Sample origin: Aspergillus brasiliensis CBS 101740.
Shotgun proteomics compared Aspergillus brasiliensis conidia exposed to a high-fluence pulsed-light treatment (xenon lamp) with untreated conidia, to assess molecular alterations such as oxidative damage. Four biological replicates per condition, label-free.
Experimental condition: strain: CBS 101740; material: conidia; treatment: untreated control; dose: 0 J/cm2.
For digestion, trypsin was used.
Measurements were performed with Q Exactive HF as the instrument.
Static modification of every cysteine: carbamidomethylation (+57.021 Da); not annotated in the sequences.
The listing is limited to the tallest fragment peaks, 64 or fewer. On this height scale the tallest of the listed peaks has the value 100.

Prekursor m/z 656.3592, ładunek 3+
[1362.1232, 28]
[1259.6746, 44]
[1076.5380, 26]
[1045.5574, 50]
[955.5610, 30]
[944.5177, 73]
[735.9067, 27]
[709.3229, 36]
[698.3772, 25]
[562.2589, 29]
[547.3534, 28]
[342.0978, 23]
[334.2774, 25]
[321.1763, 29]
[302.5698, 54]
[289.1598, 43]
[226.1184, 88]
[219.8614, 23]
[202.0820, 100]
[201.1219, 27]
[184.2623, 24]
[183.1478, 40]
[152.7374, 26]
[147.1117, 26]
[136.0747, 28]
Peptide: SNAPQPITITPHYLISSK (90%)
Calculated mass: 1966.0524 Da | Error: +1.7 ppm | Explained intensity: 40% | Backbone bonds with an ion: 7 of 17 | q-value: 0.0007 | Source protein: Actin-related protein 4 (ASPBRDRAFT_116277, A0A1L9UUU3) | Residues: 234-251 | Neutral mass: 1966.056 Da | Residues the ladder does not order: S1-N2, A3-I7, T8-I9, P11-Y13
Peak assignments: 202.0820 b2+ | 944.5177 y8+ | 1045.5574 y9+ | 1259.6746 y11+ | 321.1763 y3+ | 547.3534 y5+ | 136.0747 immonium Y | 147.1117 y1+